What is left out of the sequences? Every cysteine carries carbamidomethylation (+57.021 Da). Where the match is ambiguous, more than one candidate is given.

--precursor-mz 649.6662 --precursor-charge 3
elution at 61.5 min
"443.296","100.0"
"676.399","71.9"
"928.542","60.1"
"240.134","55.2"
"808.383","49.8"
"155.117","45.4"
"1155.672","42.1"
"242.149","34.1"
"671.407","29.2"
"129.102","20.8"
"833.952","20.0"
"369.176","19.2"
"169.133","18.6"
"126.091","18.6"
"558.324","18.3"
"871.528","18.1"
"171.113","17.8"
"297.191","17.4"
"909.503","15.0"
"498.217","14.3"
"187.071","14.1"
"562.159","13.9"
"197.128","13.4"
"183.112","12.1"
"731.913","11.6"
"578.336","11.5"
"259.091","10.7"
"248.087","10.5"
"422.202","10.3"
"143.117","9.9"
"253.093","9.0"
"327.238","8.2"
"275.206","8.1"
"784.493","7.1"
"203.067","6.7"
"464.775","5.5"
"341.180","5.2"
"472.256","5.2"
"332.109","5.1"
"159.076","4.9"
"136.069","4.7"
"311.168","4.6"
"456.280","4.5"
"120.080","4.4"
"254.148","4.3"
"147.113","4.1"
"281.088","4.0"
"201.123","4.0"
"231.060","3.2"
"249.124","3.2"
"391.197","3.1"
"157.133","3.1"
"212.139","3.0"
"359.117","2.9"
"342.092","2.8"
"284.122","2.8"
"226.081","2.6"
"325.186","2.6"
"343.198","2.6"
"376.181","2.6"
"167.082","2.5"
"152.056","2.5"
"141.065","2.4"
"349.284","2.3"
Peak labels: y1 +K = 147.113, y2 +K = 275.206, y4 +PA = 443.296, y5 +D = 558.324, y6 +L = 671.407, y7 +L = 784.493, y8 +S = 871.528, y9 +G = 928.542, y9^2 = 464.775, y12 +GGL = 1155.672, y12^2 = 578.336, y14^2 +PV = 676.399, y17^2 +GEE = 833.952, b2 +S(ph)L = 281.088, y1-H2O = 129.102, y15-H2O^2 = 731.913, b2-H3PO4 = 183.112, b3-H3PO4 = 240.134, b4-H3PO4 = 369.176, b5-H3PO4 = 498.217, b9-H3PO4 = 808.383, a2 = 253.093, internal-LG-CO = 143.117, internal-GE-CO = 159.076, internal-PV-CO = 169.133, internal-LG = 171.113, internal-GE = 187.071, internal-PV = 197.128, internal-SL = 201.123, internal-PVG = 254.148, internal-EE = 259.091, internal-DPA = 284.122, internal-PAK = 297.191, internal-PVGG = 311.168
Likeliest peptide: S(ph)LGEEPVGGLGSLLDPAKK
Chance of being right: 99%
Modifications: phosphorylation on S1
Chemical formula: C82H140N21O31P
Calculated mass: 1945.9762 Da
Explained intensity: 75%
From protein: SH3 and multiple ankyrin repeat domains protein 3 (SHANK3, Q9BYB0)
Species: Homo sapiens
Precursor neutral mass: 1945.977 Da
Order not fixed by the main ion series: S1-L2, G3-E5, P6-V7, G8-L10, P16-A17

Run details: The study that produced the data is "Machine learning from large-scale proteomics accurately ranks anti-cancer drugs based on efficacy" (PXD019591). The material is from Homo sapiens. The sample: material: cancer cell line. The enzyme used for digestion was trypsin. Acquisition was done on Q Exactive Plus.